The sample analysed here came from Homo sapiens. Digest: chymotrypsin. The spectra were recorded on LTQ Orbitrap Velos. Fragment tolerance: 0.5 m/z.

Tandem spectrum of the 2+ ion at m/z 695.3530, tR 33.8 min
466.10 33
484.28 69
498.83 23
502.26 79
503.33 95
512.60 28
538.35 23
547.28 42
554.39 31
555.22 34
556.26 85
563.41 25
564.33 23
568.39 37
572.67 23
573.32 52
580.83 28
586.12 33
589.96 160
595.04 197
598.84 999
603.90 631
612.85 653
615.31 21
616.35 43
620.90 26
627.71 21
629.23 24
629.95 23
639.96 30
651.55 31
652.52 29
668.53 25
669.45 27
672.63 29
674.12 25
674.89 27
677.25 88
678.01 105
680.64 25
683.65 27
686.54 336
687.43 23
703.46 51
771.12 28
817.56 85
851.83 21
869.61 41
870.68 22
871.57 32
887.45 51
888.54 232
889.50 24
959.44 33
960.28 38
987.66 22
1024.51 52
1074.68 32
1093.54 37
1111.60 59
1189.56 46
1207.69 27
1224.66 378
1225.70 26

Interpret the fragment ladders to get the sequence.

Precursor m/z 695.3530 at 2+ works out to 1388.691 Da neutral mass.

From a start of water plus a proton (19.018), the y ions read from the C-terminal end:
y? 503.33: +484.31 = a stretch that the mass alone does not identify
y? 616.35: +113.02 = L/I
y? 703.46: +87.11 = S
y? 817.56: +114.10 = N
y? 888.54: +70.98 = A
y? 1074.68: +186.14 = a gap consistent with W, or A + D, or E + G, or S + V
y? 1189.56: +114.88 = D
Delta mass, final y ion to intact peptide (MH+): 200.14 = a gap consistent with A + E, or L/I + S, or T + V

b ions in order from the N-terminus, measured from a proton (1.007):
b? 502.26: +501.25 = a stretch that the mass alone does not identify
b? 573.32: +71.06 = A
b? 887.45: +314.13 = a gap consistent with K/Q + W
b? 1024.51: +137.06 = H
b? 1111.60: +87.09 = S
b? 1224.66: +113.06 = L/I
Step from the final b ion to the whole peptide (MH+ - H2O): 147.03 = F

Partial sequence: {200.14}D{186.14}ANSLHSLF. L stands for leucine or isoleucine, which have the same mass.

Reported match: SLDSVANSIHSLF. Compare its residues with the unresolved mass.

200.14 Da is SL, whose residues add up to 200.116.
186.14 Da is SV, whose residues add up to 186.100.
Peptide mass: 1388.694 Da (calculated).

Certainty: 0.99
Assignments:
612.85: b12(2+)
1224.66: b12
686.54: parent-H2O(2+)
888.54: y8
503.33: y4
556.26: b11(2+) or b6-NH3
817.56: y7
502.26: b5
484.28: b5-H2O
1111.60: b11
1024.51: b10
573.32: b6
703.46: y6
887.45: b9
1189.56: y11
616.35: y5
1093.54: b11-H2O
555.22: b6-H2O
1074.68: y10
871.57: y8-NH3
1207.69: b12-NH3
669.45: b7-H2O
1225.70: b12 iso1
889.50: y8 iso1